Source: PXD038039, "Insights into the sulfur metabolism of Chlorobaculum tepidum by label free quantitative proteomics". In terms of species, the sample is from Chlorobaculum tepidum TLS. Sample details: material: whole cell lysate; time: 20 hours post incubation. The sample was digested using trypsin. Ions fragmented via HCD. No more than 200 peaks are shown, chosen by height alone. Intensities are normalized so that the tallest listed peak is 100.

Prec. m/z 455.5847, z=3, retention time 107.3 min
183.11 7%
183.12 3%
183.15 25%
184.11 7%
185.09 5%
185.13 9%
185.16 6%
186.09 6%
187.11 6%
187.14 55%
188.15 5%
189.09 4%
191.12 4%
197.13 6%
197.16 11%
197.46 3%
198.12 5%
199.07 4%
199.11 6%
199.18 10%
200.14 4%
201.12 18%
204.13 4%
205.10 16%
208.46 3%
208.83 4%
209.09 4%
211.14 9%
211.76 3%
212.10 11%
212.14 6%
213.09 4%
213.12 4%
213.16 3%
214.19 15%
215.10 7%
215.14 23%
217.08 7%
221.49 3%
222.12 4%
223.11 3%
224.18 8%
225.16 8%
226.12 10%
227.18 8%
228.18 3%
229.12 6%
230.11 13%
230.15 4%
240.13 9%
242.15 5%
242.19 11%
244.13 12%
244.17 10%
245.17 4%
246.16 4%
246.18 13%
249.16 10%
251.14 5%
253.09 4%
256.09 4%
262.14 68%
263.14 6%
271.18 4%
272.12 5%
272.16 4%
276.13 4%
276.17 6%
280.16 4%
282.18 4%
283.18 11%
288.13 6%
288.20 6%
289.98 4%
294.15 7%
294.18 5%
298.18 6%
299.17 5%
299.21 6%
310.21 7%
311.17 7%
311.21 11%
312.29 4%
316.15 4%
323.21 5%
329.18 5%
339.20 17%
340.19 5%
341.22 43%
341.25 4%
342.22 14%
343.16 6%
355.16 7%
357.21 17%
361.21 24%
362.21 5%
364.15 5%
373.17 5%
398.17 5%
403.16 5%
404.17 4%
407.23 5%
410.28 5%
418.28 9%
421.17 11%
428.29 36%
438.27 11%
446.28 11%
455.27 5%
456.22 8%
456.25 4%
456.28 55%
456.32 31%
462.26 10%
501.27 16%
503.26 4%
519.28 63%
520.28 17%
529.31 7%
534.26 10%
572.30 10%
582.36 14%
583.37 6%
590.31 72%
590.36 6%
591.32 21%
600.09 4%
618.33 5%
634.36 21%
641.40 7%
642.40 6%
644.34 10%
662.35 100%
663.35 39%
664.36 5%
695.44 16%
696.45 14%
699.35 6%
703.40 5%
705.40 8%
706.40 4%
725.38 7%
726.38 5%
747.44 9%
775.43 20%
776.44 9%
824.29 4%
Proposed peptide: KIGFTDIAGTVDK
Posterior probability: 99%
Other possibilities: none
Mods: none | Chemical formula: C61H101N15O20 | Intensity explained: 42% | Bonds covered: 9 of 12 | Source protein: 1-deoxy-D-xylulose 5-phosphate reductoisomerase (dxr, Q8KG43) | Protein positions: 338-350 | Species: Chlorobaculum tepidum | Observed mass: 1363.732 Da
Fragment assignments: {"262.14": "y2", "361.21": "y3", "462.26": "y4", "519.28": "y5", "590.31": "y6", "703.40": "y7", "242.19": "b2", "299.21": "b3", "446.28": "b4", "662.35": "b6", "775.43": "b7", "244.13": "y2-H2O", "501.27": "y5-H2O", "251.14": "y5-H2O 2+", "572.30": "y6-H2O", "224.18": "b2-H2O", "225.16": "b2-NH3", "282.18": "b3-NH3", "529.31": "b5-H2O", "644.34": "b6-H2O", "214.19": "a2", "418.28": "a4", "634.36": "a6", "747.44": "a7", "212.10": "int AGT-H2O", "230.11": "int AGT", "242.15": "int IAG", "316.15": "int TVD", "329.18": "int AGTV", "364.15": "int FTD", "373.17": "int GTVD", "421.17": "int GFTD", "263.14": "y2 M+1", "362.21": "y3 M+1", "520.28": "y5 M+1", "591.32": "y6 M+1", "663.35": "b6 M+1", "664.36": "b6 M+2", "776.44": "b7 M+1"}